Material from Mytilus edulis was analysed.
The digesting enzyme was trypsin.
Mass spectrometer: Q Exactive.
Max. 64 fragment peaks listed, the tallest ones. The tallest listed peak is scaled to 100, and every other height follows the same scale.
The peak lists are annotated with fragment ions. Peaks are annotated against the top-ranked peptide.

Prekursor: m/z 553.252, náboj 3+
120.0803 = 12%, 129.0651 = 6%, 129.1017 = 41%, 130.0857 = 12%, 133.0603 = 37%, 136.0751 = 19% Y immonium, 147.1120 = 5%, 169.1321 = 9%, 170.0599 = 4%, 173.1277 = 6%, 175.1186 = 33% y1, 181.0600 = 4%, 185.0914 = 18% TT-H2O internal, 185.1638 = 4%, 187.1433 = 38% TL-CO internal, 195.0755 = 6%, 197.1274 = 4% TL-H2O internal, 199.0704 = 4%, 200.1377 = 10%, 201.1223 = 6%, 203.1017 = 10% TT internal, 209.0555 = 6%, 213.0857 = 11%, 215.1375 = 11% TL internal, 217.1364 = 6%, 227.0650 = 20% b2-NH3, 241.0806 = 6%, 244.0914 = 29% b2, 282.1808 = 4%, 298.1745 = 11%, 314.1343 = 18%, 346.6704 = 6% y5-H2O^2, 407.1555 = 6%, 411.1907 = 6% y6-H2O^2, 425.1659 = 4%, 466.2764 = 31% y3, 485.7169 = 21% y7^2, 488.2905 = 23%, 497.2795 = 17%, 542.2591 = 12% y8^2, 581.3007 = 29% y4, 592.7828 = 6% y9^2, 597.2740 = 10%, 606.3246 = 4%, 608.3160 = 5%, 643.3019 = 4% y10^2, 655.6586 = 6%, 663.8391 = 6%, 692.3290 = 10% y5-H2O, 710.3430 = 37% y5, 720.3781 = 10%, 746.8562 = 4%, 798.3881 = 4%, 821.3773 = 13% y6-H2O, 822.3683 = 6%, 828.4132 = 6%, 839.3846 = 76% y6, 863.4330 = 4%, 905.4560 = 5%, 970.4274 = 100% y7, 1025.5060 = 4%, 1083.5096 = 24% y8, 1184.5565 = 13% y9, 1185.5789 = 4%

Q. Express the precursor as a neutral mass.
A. (m/z − 1.00728) × 3 = 1656.734 Da.

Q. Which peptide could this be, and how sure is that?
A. {"DQETTLMEEDYKR": "confident, 99%"}

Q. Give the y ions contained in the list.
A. y1, y3, y4, y5, y6, y7, y8, y9 and y10.

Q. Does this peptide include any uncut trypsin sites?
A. The count is 1, after K12.

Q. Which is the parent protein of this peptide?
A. VPS13A_C (MEDL_35130, A0A8S3SSJ1), residues 2084 to 2096; number of other genes with the same peptide: 1.